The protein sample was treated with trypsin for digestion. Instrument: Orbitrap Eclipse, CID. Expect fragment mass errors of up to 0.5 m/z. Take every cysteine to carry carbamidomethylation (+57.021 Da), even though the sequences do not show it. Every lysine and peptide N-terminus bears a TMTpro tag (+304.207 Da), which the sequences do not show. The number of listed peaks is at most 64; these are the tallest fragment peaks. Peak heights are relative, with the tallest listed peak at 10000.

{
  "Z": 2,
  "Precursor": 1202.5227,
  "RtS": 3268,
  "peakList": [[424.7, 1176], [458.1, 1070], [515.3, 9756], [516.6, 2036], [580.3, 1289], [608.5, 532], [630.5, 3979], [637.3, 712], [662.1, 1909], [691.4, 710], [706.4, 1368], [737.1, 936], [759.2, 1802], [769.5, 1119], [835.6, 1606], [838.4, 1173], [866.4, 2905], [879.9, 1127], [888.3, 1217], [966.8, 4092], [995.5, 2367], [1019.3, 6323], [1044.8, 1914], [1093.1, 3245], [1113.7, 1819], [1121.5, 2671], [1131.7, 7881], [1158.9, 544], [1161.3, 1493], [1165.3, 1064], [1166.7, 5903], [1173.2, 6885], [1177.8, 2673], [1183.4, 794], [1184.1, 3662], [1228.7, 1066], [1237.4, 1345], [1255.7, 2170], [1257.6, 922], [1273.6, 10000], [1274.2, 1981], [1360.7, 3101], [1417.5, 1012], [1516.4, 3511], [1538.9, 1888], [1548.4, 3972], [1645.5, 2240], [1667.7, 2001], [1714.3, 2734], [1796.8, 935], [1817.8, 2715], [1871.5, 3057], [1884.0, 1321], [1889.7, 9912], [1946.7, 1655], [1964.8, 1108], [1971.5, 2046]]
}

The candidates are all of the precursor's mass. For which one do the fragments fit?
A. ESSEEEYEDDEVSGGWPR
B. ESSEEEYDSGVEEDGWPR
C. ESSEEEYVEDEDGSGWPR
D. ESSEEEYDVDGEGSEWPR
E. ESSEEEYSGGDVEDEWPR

B.

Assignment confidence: 0.99
Identified fragments:
1273.6  b8
1889.7  b14
515.3  y4
1131.7  y10
630.5  y5
1516.4  b11
1360.7  b9
866.4  b5
995.5  b6
1645.5  b12
1255.7  b8-H2O
1667.7  y14
1538.9  y13
759.2  y6
1946.7  b15
1884.0  y16
580.3  a3
888.3  y7
838.4  a5
458.1  y3
1228.7  y11-H2O
1417.5  b10
737.1  b4
1796.8  y15
608.5  b3